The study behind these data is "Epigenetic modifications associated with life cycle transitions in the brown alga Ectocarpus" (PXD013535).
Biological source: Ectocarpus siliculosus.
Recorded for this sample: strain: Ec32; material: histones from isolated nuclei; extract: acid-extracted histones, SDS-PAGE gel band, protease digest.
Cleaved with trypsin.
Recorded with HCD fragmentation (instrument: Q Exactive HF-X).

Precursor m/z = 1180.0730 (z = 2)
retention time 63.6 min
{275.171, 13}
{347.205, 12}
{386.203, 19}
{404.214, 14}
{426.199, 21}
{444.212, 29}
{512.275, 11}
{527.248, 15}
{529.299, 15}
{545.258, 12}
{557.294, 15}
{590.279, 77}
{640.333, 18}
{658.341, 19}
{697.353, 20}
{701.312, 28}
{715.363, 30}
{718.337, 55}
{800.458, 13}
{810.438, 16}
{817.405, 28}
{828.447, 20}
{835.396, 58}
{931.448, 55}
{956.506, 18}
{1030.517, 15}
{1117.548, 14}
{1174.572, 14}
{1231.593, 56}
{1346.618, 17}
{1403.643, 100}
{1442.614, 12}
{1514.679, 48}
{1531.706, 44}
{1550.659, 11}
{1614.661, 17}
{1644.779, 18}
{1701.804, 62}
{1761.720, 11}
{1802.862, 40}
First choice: AGISDLTGLQGDGGSVNVQGEEQK
Conf.: near certain, 99%
Modified residues: none; Formula: C96H159N29O40; Calculated monoisotopic mass: 2358.1299 Da; Backbone bonds with an ion: 17 of 23; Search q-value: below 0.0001
Fragment annotation: y2 275.171 | y3-H2O 386.203 | y3 404.214 | b5-H2O 426.199 | b5 444.212 | a6 529.299 | b6 557.294 | y5 590.279 | b7-H2O 640.333 | b7 658.341 | b8-H2O 697.353 | y6-NH3 701.312 | b8 715.363 | y6 718.337 | a9 800.458 | b9-H2O 810.438 | y7 817.405 | b9 828.447 | y8 931.448 | b10 956.506 | y9 1030.517 | y10 1117.548 | y11 1174.572 | y12 1231.593 | y13 1346.618 | y14 1403.643 | y15-NH3 1514.679 | y15 1531.706 | y16 1644.779 | y17 1701.804 | y18 1802.862